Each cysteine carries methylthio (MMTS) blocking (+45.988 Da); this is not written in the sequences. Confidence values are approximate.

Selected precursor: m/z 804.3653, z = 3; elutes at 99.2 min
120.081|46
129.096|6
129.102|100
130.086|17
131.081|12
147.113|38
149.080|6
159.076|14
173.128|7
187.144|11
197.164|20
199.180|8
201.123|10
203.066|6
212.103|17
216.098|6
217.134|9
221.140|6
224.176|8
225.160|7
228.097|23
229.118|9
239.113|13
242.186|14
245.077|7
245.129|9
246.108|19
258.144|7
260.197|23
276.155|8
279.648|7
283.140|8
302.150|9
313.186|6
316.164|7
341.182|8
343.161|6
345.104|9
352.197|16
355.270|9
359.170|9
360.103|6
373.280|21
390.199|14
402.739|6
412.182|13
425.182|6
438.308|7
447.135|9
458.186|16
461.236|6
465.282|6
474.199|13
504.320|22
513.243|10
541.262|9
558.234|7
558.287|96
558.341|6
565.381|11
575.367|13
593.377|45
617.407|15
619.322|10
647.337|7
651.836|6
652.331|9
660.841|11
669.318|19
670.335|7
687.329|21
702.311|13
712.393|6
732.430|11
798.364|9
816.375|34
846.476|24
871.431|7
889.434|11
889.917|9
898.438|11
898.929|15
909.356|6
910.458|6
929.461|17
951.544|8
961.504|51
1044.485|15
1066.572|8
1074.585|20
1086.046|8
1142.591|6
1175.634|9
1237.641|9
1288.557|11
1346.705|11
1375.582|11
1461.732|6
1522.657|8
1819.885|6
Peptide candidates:
1. SASISAGPFAFSDEDLEEPANEK (confidence 0.99)
PTMs: none | Mass error: -3.0 ppm | Matched intensity: 46% | Bond coverage: 14 of 22 | Measured neutral mass: 2410.074 Da
Ions assigned: 147.113 -> y1, 276.155 -> y2, 390.199 -> y3, 461.236 -> y4, 558.287 -> y5, 279.648 -> y5²⁺, 687.329 -> y6, 816.375 -> y7, 929.461 -> y8, 1044.485 -> y9, 1288.557 -> y11, 1375.582 -> y12, 1522.657 -> y13, 159.076 -> b2, 246.108 -> b3, 889.434 -> b10, 129.102 -> y1-H2O, 130.086 -> y1-NH3, 258.144 -> y2-H2O, 541.262 -> y5-NH3, 669.318 -> y6-H2O, 228.097 -> b3-H2O, 341.182 -> b4-H2O, 871.431 -> b10-H2O, 131.081 -> a2, 798.364 -> prec-H2O³⁺, 216.098 -> int(SAG), 283.140 -> int(PAN), 302.150 -> int(GPF), 316.164 -> int(PFA), 360.103 -> int(DED), 412.182 -> int(EPAN), 447.135 -> int(SDED), 120.081 -> imm F

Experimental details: Organism(s): Marchantia polymorpha. Protein cleavage by trypsin. Instrument = Orbitrap Exploris 480; fragmentation = HCD.